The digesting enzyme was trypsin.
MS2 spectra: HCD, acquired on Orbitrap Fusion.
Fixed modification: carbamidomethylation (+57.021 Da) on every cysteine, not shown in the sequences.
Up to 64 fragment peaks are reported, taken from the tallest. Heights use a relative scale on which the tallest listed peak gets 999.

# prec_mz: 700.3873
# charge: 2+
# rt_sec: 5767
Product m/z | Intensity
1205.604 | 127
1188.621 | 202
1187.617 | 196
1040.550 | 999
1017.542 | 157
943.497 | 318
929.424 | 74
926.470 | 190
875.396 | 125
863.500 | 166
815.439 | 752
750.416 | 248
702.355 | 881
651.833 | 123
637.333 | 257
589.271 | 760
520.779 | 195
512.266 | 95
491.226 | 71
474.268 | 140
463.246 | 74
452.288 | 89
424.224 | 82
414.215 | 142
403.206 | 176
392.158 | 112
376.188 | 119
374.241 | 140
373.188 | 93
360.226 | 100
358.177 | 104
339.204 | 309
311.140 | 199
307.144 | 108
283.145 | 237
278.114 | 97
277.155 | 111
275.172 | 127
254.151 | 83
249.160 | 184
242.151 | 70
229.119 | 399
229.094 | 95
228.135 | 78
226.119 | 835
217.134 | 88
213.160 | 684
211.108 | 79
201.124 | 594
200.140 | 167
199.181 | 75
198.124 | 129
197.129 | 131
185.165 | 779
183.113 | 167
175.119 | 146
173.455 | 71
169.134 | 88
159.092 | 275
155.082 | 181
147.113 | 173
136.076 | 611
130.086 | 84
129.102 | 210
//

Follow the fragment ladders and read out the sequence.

Precursor: m/z 700.3873; charge: 2+; neutral mass: 1398.760 Da.

y series, read from the C-terminus, starting from water plus a proton (19.018):
y1 175.119: +156.101 = R
y3 403.206: +228.087 = a gap, perhaps M + P, or N + N
y(n) 589.271: +186.065 = a gap, perhaps W, or A + D, or E + G
y(n) 702.355: +113.084 = L/I
y(n) 815.439: +113.084 = L/I
y(n) 943.497: +128.058 = Q
y(n) 1040.550: +97.053 = P
y(n) 1187.617: +147.067 = F
Delta mass, final y ion to intact peptide (MH+): 212.15 = a gap, perhaps L/I + V

b ladder, starting at 1.007 for a proton, read from the N-terminus:
b2 213.160: +212.153 = a gap, perhaps L/I + V
b3 360.226: +147.066 = F

The steps fix [gap 212.153]FPQLL[gap 186.065][gap 228.087]R, where a mass stands for residues that they leave open. Mass does not tell L from I, so L stands for either.

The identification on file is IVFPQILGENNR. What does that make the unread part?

- IV: calculated 212.152, observed 212.153
- GE: calculated 186.064, observed 186.065
- NN: calculated 228.086, observed 228.087
Calculated mass 1398.762 Da; observed 1398.760 Da.

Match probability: 99%
Ion assignments: 175.119 y1, 185.165 a2, 198.124 int(PQ-CO), 213.160 b2, 226.119 int(PQ), 229.094 int(NN), 242.151 int(QI), 339.204 int(PQI), 360.226 b3, 373.188 int(FPQ), 403.206 y3, 452.288 int(PQIL), 463.246 y8-H2O²⁺, 512.266 y9-NH3²⁺, 520.779 y9²⁺, 589.271 y5, 702.355 y6, 815.439 y7, 926.470 y8-NH3, 943.497 y8, 1040.550 y9, 1187.617 y10, 1188.621 y10 13C
Likely interfering peptide: VPGMGGAMDLVVGAK [z=2] - 147.113 y1, 197.129 b2, 254.151 b3, 275.172 y3, 374.241 y4, 929.424 b10, 1017.542 y11, 1205.604 y13